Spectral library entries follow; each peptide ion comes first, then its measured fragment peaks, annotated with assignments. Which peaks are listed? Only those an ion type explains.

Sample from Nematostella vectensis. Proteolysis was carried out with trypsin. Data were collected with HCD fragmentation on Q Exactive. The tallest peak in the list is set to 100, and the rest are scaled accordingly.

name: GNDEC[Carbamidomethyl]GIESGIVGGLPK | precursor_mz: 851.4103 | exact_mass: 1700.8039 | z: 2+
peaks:
129.1028 64 (y1-H2O+) / 147.1129 10 (y1+) / 172.0722 8 (b2+) /
214.1192 9 (internal VGG) / 226.1558 11 (y2-H2O+) / 244.1664 52 (y2+) /
287.0997 16 (b3+) / 331.1446 100 (internal C[Carbamidomethyl]GI) / 387.1888 12 (internal GIES) /
416.1412 9 (b4+) / 471.2945 31 (y5+) / 570.3625 19 (y6+) /
740.4724 16 (y8+) / 827.4996 24 (y9+) / 956.5438 52 (y10+) /
1126.6525 34 (y12+) / 1286.6926 23 (y13+)
Confidence in the match: 0.90

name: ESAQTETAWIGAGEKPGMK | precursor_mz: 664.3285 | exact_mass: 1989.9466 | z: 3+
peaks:
147.1136 9 (y1+) / 159.0921 53 (imm(W)) / 189.0874 14 (a2+) /
199.0721 21 (b2-H2O+) / 200.1038 21 (internal AQ) / 217.0827 12 (b2+) /
231.0979 13 (internal TE) / 258.1245 7 (internal AW) / 270.1096 22 (b3-H2O+) /
287.1359 21 (internal SAQ) / 359.1718 12 (internal TAW) / 398.1689 9 (b4-H2O+) /
432.2293 41 (y4+) / 437.7286 15 (y9++) / 494.2712 9 (y10++) /
499.2125 12 (b5-H2O+) / 560.3246 13 (y5+) / 587.3098 14 (y11++) /
673.3555 12 (y13++) / 737.8757 7 (y14++) / 738.3774 9 (y14++ 13C) /
746.3890 27 (y7+) / 788.3940 25 (y15++) / 817.4289 14 (y8+) /
843.9184 8 (y16-NH3++) / 874.4476 100 (y9+) / 987.5355 31 (y10+) /
1173.6167 16 (y11+)
Confidence in the match: 0.99

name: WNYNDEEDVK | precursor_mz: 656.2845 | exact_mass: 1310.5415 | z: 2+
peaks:
129.1028 58 (y1-H2O+) / 130.0871 22 (y1-NH3+) / 136.0760 54 (imm(Y)) /
147.1131 31 (y1+) / 159.0922 100 (imm(W)) / 246.1824 32 (y2+) /
284.1036 48 (b2-NH3+) / 301.1301 21 (b2+) / 619.2935 11 (y5+) /
734.3259 7 (y6+) / 848.3638 25 (y7+) / 1011.4349 42 (y8+) /
1125.4741 20 (y9+)
Confidence in the match: 0.99